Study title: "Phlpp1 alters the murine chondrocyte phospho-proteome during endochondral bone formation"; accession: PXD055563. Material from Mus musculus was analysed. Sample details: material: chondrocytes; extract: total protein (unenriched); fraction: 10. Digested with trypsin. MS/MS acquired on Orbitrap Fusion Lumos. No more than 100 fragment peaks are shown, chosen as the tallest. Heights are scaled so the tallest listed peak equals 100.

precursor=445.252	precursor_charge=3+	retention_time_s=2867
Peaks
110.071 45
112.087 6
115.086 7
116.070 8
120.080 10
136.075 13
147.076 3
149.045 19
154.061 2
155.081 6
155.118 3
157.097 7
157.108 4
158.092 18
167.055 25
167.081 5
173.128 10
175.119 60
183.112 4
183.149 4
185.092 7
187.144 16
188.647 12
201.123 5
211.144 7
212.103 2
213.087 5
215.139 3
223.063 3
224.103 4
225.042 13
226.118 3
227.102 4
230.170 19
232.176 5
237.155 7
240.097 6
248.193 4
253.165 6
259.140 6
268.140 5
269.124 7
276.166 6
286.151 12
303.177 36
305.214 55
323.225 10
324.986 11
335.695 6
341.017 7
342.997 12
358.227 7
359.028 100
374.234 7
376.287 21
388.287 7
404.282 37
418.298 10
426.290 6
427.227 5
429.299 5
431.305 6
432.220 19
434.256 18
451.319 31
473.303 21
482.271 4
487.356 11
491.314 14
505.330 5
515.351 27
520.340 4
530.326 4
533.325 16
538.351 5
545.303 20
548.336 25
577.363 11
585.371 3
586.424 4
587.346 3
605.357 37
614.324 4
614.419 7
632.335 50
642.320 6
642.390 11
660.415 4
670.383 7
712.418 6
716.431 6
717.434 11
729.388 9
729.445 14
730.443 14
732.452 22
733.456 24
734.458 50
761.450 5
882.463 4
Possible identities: {"(tmtpro)-VSGGPSLEQR": 0.99}
Mods: a TMTpro tag on the N-terminus
Formula: C50[13C]7H97N15[15N]2O19
Intensity explained: 36%
Backbone bonds with an ion: 9 of 9
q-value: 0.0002
Annotated peaks: {"175.119": "y1", "303.177": "y2", "432.220": "y3", "545.303": "y4", "632.335": "y5", "729.388": "y6", "404.282": "b1", "491.314": "b2", "548.336": "b3", "605.357": "b4", "157.108": "y1-H2O", "158.092": "y1-NH3", "286.151": "y2-NH3", "614.324": "y5-H2O", "473.303": "b2-H2O", "530.326": "b3-H2O", "587.346": "b4-H2O", "376.287": "a1", "520.340": "a3", "577.363": "a4", "212.103": "internal GGP", "112.087": "imm(R-NH3)", "305.214": "cleaved tag"}